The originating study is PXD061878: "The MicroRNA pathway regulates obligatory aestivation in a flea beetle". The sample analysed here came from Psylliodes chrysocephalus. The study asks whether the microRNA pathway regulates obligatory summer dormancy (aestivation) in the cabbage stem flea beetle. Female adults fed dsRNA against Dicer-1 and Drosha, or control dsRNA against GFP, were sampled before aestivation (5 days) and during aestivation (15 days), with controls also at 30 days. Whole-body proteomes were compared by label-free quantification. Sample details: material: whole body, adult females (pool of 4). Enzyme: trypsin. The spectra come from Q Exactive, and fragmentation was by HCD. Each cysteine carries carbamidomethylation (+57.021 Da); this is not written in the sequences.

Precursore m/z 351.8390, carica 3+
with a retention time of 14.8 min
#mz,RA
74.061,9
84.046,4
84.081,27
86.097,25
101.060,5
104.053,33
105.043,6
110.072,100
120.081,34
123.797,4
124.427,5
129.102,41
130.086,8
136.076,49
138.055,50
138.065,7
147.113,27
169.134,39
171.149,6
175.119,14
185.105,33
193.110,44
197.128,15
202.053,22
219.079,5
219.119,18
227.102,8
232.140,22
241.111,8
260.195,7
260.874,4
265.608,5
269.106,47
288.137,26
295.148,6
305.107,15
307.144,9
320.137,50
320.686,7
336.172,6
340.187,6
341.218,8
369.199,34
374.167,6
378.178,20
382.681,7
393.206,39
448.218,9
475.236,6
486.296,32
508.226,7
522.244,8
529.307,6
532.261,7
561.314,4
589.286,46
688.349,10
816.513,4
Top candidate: HMPVGYHGR - confident
Modified residues: none | Formula: C46H68N16O11S | Explained intensity: 47% | Cleavages seen: 7 of 8 | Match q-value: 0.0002 | Protein: Fumarylacetoacetase (PSYICH_LOCUS9502, A0A9P0GG31) | Precursor neutral mass: 1052.495 Da
Fragment annotation:
104.05	immonium M
110.07	immonium H
136.08	immonium Y
169.13	int(PV-CO)
175.12	y(1)
185.11	y(3)++
197.13	int(PV)
232.14	y(2)
241.11	a(2)
269.11	b(2)
295.15	y(5)++
336.17	y(6)-NH3++
369.20	y(3)
393.21	y(7)++
522.24	b(5)
532.26	y(4)
589.29	y(5)
688.35	y(6)